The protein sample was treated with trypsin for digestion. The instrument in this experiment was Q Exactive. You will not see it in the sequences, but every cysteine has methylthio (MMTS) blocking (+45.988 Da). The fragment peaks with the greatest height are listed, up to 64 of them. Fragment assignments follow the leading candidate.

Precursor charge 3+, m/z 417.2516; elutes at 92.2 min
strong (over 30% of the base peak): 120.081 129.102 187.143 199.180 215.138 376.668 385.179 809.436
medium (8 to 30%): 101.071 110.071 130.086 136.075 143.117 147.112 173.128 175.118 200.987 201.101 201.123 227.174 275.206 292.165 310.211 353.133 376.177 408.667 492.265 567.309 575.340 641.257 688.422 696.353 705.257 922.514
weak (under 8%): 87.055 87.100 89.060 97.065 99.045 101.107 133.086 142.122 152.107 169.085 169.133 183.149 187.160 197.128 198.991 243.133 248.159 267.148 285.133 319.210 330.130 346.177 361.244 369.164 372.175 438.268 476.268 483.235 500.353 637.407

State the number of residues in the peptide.
Residues: 10.

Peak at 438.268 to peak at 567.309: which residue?
Here the gap is 129.041, a match for glutamate (E) with its residue mass of 129.043.

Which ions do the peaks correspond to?
y1 +K: 147.112
y2 +K: 275.206
y3 +Y: 438.268
y4 +E: 567.309
y5 +E: 696.353
y6 +I: 809.436
y7 +I: 922.514
b2 +IL: 227.174
y1-H2O: 129.102
y1-NH3: 130.086
b3-H2O: 310.211
a2: 199.180
int IEE: 372.175
imm K: 101.107
imm Y: 136.075

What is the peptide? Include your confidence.
ILTIIEEYKK
Estimated confidence: confident

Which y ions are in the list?
y1, y2, y3, y4, y5, y6 and y7.

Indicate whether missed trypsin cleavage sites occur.
Cleavage did not occur after K9; the total is 1.

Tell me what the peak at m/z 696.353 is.
The peak at m/z 696.353 is y5: the last 5 residues (EEYKK), charge 1+.